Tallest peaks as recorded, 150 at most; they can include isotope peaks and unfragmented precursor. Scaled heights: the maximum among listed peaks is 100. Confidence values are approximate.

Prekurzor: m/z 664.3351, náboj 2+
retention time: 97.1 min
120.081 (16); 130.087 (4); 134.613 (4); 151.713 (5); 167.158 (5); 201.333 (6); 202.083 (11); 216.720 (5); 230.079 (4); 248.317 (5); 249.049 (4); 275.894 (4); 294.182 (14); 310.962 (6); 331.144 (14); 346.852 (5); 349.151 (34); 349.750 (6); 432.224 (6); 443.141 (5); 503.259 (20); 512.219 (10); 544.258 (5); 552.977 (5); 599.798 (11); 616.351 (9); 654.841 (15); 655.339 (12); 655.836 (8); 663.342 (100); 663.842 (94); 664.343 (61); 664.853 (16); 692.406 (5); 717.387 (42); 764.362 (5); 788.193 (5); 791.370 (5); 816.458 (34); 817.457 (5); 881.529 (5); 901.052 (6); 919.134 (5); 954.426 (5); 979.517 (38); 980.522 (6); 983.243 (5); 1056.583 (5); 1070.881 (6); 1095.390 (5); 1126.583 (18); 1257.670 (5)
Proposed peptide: NSFYVTIAGNNK
Estimated confidence: almost certain, 99%
Competing matches: -
PTMs: none; Molecular formula: C59H90N16O19; Theoretical neutral mass: 1326.6568 Da; Error: -0.9 ppm; Matched intensity: 36%; Bonds covered: 7 of 11; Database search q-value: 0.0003; Taxon: Saccharomyces cerevisiae; Observed mass: 1326.656 Da
Peaks accounted for: 432.224 [y4]; 503.259 [y5]; 616.351 [y6]; 717.387 [y7]; 816.458 [y8]; 979.517 [y9]; 1126.583 [y10]; 202.083 [b2]; 349.151 [b3]; 512.219 [b4]; 130.087 [y1-NH3]; 331.144 [b3-H2O]; 120.081 [Imm-F]; 817.457 [y8 isotope]; 980.522 [y9 isotope]

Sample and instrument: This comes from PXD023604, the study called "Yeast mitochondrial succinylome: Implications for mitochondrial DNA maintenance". Origin (species): Saccharomyces cerevisiae. Conditions of this sample: material: mitochondria (mitoplasts); genotype: wild type; extract: anti-succinyllysine enrichment. Proteins were proteolysed with trypsin. Fragmentation: HCD; instrument: LTQ Orbitrap Elite.